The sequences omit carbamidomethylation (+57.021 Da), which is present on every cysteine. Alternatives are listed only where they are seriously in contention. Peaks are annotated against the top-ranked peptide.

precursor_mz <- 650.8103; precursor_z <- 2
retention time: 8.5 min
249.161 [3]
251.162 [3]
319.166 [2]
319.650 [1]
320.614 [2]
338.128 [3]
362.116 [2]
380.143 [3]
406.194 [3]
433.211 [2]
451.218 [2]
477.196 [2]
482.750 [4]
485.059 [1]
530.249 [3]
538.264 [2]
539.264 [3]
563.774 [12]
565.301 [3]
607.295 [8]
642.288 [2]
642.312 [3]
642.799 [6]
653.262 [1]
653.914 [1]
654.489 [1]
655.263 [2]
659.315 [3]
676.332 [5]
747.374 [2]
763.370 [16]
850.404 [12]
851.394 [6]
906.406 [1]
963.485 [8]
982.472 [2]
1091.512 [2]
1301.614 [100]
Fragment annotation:
- 319.166: y3 +GSR
- 676.332: y6 +NKD
- 763.370: y7 +S
- 850.404: y8 +S
- 963.485: y9 +L
- 563.774: y10++ +Y
- 607.295: y11++ +S
- 338.128: b3 +SSY
- 451.218: b4 +L
- 659.315: y6-NH3
- 433.211: b4-H2O
- 642.288: parent-NH3++
Potential peptides:
  SSYLSSNKDGSR, 99%
Monoisotopic mass: 1299.6055 Da
Precursor mass error: +0.4 ppm
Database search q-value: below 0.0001
From protein: T9SS C-terminal target domain-containing protein (SAMN05444388_104392, A0A1M5N246)
Protein positions: 260-271
Residues whose order the peaks leave open: N7-D9, G10-R12

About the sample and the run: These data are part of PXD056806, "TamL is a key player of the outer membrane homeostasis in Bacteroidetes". Organism of origin: Flavobacterium johnsoniae. Conditions of this sample: medium: CYE medium. The protease used was trypsin. Acquired on timsTOF Pro.